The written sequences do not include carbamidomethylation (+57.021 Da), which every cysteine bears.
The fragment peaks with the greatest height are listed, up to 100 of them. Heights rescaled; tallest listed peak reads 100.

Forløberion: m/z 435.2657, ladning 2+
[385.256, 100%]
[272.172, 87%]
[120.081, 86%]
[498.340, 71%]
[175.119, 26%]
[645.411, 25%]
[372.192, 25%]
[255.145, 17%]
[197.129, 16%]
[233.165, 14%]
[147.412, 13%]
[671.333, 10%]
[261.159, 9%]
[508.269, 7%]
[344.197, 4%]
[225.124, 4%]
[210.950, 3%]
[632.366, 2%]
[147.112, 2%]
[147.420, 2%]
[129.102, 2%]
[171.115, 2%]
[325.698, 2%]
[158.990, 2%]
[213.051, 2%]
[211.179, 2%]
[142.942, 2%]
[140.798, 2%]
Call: [Gln->pyro-Glu]-QLFLLPR
Est. probability: 0.99
Calculated monoisotopic mass: 868.5171 Da
Precursor mass error: -0.3 ppm
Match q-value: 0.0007
Source protein: DNA polymerase (LOC113492873, A0A7E5VDK4)
Position in protein: 413-419
Protein's organism: Trichoplusia ni
Residues whose order the peaks leave open: Q1-L2
Ion assignments: 385.256 is y3, 272.172 is y2, 120.081 is immonium F, 498.340 is y4, 175.119 is y1, 645.411 is y5, 372.192 is b3, 255.145 is y2-NH3, 197.129 is a2, 233.165 is int(LF-CO), 261.159 is int(LF), 344.197 is a3, 225.124 is b2

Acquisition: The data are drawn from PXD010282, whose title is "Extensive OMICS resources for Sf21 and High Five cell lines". Species in the dataset: Spodoptera frugiperda and Trichoplusia ni. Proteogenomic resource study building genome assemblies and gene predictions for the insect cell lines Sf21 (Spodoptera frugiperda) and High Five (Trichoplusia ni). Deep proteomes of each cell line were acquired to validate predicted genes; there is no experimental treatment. Sample conditions: strain: High Five; material: cells; extract: tryptic peptides, high pH reversed-phase prefractionated; method: MaxQuant Andromeda peak list, HCD FTMS. Enzymatic digestion was performed using trypsin. Charge deconvolution was applied to those fragments whose charge was readable.